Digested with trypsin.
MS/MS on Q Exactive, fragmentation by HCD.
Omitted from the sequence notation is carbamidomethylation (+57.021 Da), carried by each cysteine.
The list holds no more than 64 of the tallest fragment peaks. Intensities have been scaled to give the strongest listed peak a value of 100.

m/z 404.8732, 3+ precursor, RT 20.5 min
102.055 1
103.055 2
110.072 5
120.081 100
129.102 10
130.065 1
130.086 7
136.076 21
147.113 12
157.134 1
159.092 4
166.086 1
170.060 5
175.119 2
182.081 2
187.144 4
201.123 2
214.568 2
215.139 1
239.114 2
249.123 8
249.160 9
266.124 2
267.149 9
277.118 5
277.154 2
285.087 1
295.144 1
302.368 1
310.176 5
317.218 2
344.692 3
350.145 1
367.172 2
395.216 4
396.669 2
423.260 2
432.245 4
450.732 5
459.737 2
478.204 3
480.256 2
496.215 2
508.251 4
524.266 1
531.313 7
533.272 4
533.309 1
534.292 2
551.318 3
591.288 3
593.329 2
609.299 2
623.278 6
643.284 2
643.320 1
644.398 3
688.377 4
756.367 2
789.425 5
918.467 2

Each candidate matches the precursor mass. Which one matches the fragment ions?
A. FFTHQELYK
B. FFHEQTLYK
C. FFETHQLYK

Answer: C, FFETHQLYK.

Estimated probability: 99%
Identified fragments:
mz,ion
147.113,y1
310.176,y2
423.260,y3
551.318,y4
688.377,y5
344.692,y5^2
789.425,y6
395.216,y6^2
918.467,y7
459.737,y7^2
533.272,y8^2
295.144,b2
129.102,y1-H2O
130.086,y1-NH3
533.309,y4-H2O
534.292,y4-NH3
450.732,y7-H2O^2
524.266,y8-H2O^2
267.149,a2
239.114,TH internal
249.123,FE-CO internal
249.160,LY-CO internal
266.124,HQ internal
277.118,FE internal
277.154,LY internal
367.172,THQ internal
480.256,THQL internal
496.215,ETHQ internal
102.055,immonium E
110.072,immonium H
120.081,immonium F
136.076,immonium Y